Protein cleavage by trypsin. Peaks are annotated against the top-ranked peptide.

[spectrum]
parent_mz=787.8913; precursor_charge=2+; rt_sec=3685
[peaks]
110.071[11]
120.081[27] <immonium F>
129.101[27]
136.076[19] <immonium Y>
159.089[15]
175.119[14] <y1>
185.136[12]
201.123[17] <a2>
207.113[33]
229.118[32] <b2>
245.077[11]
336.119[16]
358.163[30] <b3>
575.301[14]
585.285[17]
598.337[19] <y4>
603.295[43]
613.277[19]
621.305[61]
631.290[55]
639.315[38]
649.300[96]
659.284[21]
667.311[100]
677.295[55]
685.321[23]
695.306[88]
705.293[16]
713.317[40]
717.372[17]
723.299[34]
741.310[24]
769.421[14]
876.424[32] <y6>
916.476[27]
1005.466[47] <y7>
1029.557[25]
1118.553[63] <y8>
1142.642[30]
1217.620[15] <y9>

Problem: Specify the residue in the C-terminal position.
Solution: R = arginine.

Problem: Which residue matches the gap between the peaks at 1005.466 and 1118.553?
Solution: Delta = 113.087; match: leucine or isoleucine (L/I) (residue mass 113.084).

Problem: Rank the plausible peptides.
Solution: LDEVLEYDYFLR (near certain)

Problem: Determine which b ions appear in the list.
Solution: b2 and b3.

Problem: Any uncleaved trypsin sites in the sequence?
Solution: None present.

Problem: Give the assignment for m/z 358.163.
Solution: Identity of m/z 358.163: b3 - the first 3 residues (LDE), charge 1+.

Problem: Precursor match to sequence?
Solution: Theoretical m/z 787.8905; mass error +1.0 ppm.